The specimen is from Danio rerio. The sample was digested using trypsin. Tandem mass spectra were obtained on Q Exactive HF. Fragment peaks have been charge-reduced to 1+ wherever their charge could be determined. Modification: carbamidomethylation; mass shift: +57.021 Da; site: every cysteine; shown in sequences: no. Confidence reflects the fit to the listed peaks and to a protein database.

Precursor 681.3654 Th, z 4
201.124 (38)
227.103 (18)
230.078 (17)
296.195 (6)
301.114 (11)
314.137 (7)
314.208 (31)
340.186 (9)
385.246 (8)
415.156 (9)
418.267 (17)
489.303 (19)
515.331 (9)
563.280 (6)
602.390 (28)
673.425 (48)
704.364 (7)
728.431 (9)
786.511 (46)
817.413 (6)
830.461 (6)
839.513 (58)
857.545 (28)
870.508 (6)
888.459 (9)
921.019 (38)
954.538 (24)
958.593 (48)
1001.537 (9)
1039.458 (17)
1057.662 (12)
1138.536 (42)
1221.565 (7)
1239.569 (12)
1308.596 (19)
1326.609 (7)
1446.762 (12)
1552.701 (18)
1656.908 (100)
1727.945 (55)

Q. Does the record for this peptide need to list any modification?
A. The answer is no.

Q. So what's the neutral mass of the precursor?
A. 2721.432 Da, which is the difference m/z − 1.00728 multiplied by 4.

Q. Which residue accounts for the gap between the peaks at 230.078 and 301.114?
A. The residue matching the gap of 71.036 is alanine (A), residue mass 71.037.

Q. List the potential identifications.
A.
1. NDANPATHAFVTSPEIVTALAIAGTLK (secure)

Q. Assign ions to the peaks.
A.
201.124	y4-NH3(2+)
227.103	int. PE
230.078	b2
296.195	int. IVT-H2O
301.114	b3
314.137	int. SPE
314.208	int. IVT
340.186	int. PEI
385.246	y8-NH3(2+)
415.156	b4
418.267	y4
489.303	y5
602.390	y6
673.425	y7
786.511	y8
857.545	y9
958.593	y10
1039.458	b10
1057.662	y11
1138.536	b11
1221.565	b12-H2O
1239.569	b12
1308.596	b13-H2O
1326.609	b13
1552.701	b15

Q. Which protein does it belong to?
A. Aconitate hydratase, mitochondrial (aco2, Q6PEI6), residues 482 to 508.

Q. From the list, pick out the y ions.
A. y4, y5, y6, y7, y8, y9, y10 and y11.